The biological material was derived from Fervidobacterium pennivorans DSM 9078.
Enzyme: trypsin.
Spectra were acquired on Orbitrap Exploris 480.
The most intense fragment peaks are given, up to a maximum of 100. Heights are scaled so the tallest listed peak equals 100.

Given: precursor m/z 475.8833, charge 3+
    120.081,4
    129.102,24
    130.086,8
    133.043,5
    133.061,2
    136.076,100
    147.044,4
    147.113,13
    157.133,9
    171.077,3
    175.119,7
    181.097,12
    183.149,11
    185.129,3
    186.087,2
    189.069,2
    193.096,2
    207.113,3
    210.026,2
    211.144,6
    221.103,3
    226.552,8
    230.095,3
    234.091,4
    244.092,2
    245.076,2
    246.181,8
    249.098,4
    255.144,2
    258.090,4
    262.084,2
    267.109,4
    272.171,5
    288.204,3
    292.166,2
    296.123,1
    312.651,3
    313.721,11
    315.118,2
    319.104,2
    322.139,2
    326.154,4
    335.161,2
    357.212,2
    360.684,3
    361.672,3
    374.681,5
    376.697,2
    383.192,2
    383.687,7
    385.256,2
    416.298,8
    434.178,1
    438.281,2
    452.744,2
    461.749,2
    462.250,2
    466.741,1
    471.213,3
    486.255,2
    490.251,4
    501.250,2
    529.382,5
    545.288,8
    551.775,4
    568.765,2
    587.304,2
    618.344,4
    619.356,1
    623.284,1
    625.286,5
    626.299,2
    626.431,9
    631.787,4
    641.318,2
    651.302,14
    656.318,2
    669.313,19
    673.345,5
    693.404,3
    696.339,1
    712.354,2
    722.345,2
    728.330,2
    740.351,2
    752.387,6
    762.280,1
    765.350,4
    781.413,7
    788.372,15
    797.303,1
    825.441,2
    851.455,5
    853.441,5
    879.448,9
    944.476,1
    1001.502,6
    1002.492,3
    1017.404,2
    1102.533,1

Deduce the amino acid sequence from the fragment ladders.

The uncharged mass of the precursor at m/z 475.8833 (3+) is 1424.628 Da.

y-ion ladder, read starting at the C-terminus, from H2O plus a proton (19.018):
y1 147.113: +128.095 = K
y2 246.181: +99.068 = V
y4 490.251: +244.070 = a mass that would fit D + E, or M(+15.99) + P
y5 618.344: +128.093 = K
y6 781.413: +163.069 = Y
y7 944.476: +163.063 = Y
y8 1001.502: +57.026 = G
y9 1102.533: +101.031 = T
From the final y ion to the whole peptide (MH+): 323.10 = a mass that would fit C(+57.02) + Y

So far the sequence reads <gap 323.10>TGYYK<gap 244.070>VK, with masses in place of the unread parts.

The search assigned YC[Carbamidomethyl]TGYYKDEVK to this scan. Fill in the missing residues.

323.10: YC[Carbamidomethyl], 323.094 by calculation
244.070: DE, 244.070 by calculation
The peptide's calculated mass is 1424.628 Da.

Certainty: 99%
Peak assignments: 129.102 y1-H2O, 130.086 y1-NH3, 133.043 Imm-C(cam), 136.076 Imm-Y, 147.113 y1, 246.181 y2, 322.139 internal-TGY, 357.212 y3-H2O, 490.251 y4, 501.250 y8++, 551.775 y9++, 618.344 y5, 623.284 y10-NH3++, 631.787 y10++, 781.413 y6, 944.476 y7, 1001.502 y8, 1102.533 y9
Likely interfering peptide: EHANETDPLKIR, charge 3, m/z 474.92; its peaks: 175.119 y1, 267.109 b2, 288.204 y2, 416.298 y3, 529.382 y4, 626.431 y5, 797.303 b7